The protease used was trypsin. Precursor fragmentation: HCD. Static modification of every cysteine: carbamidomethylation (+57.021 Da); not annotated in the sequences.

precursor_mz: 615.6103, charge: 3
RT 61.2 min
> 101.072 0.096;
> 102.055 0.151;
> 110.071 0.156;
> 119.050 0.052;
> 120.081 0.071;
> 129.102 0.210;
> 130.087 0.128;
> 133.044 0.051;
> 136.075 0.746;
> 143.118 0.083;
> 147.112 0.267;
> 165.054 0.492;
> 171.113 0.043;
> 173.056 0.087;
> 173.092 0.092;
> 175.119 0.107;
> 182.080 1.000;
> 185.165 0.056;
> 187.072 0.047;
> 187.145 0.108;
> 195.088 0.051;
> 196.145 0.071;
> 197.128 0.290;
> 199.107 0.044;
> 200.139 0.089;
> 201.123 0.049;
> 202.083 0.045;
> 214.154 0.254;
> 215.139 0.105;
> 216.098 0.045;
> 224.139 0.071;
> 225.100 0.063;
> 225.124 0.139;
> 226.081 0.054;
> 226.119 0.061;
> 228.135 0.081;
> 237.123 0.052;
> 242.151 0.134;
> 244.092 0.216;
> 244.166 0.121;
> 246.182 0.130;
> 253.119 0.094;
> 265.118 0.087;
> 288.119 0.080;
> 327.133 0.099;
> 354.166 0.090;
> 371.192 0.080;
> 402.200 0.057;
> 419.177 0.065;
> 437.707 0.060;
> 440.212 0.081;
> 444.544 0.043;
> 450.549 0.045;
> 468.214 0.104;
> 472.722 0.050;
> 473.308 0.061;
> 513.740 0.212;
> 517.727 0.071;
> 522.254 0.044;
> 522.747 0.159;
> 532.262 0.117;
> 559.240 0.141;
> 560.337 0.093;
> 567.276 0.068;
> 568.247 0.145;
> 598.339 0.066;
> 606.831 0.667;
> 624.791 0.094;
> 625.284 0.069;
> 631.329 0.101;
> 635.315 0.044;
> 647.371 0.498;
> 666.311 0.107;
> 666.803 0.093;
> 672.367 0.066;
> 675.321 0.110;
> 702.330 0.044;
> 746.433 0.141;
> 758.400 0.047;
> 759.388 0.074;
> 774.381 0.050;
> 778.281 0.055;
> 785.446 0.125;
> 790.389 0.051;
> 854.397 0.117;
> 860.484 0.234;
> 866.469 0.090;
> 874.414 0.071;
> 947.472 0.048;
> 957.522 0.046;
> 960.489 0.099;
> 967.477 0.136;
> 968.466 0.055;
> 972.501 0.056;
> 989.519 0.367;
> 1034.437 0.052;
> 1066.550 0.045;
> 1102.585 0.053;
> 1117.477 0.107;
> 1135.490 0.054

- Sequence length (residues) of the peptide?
  Residues: 17.

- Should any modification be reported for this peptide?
  No, there is none to report.

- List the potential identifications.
  GHSHIVQDCTLTADGAY (99%)

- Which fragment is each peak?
  m/z 182.080: y1
m/z 136.075: immonium Y
m/z 244.092: internal ADG
m/z 110.071: immonium H
m/z 568.247: b10 2+
m/z 559.240: b10-H2O 2+
m/z 532.262: b5
m/z 675.321: b12 2+
m/z 1117.477: b10-H2O
m/z 666.311: b12-H2O 2+
m/z 631.329: b6
m/z 101.072: immonium Q
m/z 253.119: y2
m/z 624.791: b11 2+
m/z 666.803: b12-NH3 2+
m/z 288.119: internal TAD
m/z 371.192: b7-H2O 2+
m/z 759.388: b7
m/z 517.727: b9 2+
m/z 874.414: b8
m/z 419.177: b4
m/z 437.707: b8 2+
m/z 1135.490: b10
m/z 1034.437: b9
m/z 133.044: immonium C(cam)
m/z 195.088: b2
m/z 702.330: b13-NH3 2+

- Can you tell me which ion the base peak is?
  m/z 182.080 is identified as y1, representing the last residue (Y), charge 1+.